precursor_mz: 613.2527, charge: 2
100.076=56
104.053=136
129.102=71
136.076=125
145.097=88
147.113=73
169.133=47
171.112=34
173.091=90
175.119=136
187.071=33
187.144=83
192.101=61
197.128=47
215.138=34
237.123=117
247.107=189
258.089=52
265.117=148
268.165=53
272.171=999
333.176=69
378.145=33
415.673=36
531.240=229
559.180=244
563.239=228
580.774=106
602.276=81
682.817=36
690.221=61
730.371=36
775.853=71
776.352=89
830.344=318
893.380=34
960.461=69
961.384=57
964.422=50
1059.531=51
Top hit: YTMPC(+57.02)ADDPR
Conf.: 65%
Observed mass: 1224.491 Da
Marked peaks:
- y1, 175.12
- y2, 272.17
- y7, 830.34
- y7^2, 415.67
- y8, 961.38
- b2, 265.12
- b2-18, 247.11
- b3-18, 378.15
- a2, 237.12
- int(AD), 187.07
- int(PC(+57.02)), 258.09
- int(PC(+57.02)ADD), 559.18
- imm M, 104.05
- imm Y, 136.08

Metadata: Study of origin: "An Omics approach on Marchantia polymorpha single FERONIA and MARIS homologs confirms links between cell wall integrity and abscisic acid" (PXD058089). Origin (species): Marchantia polymorpha. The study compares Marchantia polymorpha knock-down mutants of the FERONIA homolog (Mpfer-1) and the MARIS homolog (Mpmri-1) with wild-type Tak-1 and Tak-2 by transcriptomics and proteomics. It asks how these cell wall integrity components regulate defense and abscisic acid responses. Recorded for this sample: run type: fraction series; material: thallus with rhizoids; pooled conditions: Tak-1, Tak-2, Mpfer-1, Mpmri-1; extract: strong cation exchange fractionation; fraction: SCX fraction 5. Cleaved with trypsin. MS instrument: Q Exactive Plus | fragmentation: HCD.